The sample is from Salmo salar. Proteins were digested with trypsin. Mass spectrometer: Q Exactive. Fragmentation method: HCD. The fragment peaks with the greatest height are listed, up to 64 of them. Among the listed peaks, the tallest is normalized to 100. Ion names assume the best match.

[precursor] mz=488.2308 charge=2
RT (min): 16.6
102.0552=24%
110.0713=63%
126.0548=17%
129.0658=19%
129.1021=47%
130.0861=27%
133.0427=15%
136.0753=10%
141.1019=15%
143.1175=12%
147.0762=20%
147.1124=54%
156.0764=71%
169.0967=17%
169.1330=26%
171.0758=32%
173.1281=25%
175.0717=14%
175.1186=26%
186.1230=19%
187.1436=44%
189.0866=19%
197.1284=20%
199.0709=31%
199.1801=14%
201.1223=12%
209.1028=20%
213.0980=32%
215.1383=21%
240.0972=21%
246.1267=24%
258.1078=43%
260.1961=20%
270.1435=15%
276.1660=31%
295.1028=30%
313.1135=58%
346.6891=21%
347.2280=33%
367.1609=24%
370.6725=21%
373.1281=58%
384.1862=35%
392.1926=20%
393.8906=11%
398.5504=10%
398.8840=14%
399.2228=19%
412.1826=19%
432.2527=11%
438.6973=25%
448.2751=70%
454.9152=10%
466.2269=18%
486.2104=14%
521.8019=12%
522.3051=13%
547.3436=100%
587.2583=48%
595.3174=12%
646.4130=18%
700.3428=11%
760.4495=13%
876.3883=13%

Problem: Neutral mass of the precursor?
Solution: It comes to 974.447 Da, via (m/z − 1.00728) × 2.

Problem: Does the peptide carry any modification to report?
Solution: Yes. Modification entry: carbamidomethylation on C7.

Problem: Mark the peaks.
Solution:
110.07 → H immonium
133.04 → C(cam) immonium
147.08 → a2
156.08 → y1
175.07 → b2
213.10 → y2
258.11 → b3-H2O
373.13 → y3
392.19 → y7-H2O 2+
486.21 → y4
587.26 → y5
700.34 → y6

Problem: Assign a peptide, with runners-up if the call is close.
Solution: SSTITIC(+57.02)GH
Chance of being right: 99%

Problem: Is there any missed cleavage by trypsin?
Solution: Missed sites: 0.

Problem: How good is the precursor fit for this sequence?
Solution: The error is -2.1 ppm relative to the theoretical m/z of 488.2318.